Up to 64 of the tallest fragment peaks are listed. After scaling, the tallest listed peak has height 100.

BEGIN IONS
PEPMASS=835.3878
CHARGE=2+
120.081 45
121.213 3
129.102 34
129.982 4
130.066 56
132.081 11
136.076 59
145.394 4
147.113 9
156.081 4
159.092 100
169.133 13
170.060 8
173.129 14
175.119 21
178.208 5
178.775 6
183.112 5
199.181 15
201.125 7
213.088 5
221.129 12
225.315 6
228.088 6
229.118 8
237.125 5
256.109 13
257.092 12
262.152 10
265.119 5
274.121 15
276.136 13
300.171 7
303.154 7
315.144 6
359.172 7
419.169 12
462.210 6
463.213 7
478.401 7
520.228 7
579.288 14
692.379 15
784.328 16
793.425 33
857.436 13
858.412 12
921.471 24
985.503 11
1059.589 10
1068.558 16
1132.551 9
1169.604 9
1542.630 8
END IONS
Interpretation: WSYTFQTLSFM(ox)SR
Chance of being right: 0.90
PTMs: oxidation on M11
Chemical formula: C77H108N18O22S
Calculated monoisotopic mass: 1668.7606 Da
Share of listed intensity explained: 50%
Bond coverage: 5 of 12
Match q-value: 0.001
Source protein: Deoxyguanosine kinase, mitochondrial (Dguok, Q9QX60)
Position in protein: 106-118
Residues the ladder does not order: W1-S2, Y3-T4, F5-Q6, T7-M11
Fragment assignments: 159.092 imm W, 136.076 imm Y, 120.081 imm F, 793.425 y7-CH4SO, 175.119 y1, 1068.558 y9-CH4SO, 692.379 y6-CH4SO, 274.121 b2, 579.288 y5-CH4SO, 256.109 b2-H2O, 857.436 y7, 419.169 b3-H2O, 262.152 y2, 1169.604 y10-CH4SO, 1132.551 y9, 520.228 b4-H2O

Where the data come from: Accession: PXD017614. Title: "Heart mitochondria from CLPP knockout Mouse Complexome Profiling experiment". The sample was prepared from Mus musculus. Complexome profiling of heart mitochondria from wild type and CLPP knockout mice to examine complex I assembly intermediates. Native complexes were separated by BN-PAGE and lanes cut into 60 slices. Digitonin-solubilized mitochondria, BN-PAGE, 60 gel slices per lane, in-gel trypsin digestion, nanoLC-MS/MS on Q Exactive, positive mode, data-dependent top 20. Sample details: material: heart mitochondria; extract: digitonin, BN-PAGE gel slices. The proteins were cleaved with trypsin. What were the spectra measured on? Q Exactive. Where isotope peaks gave a fragment's charge, it was converted to its singly charged m/z.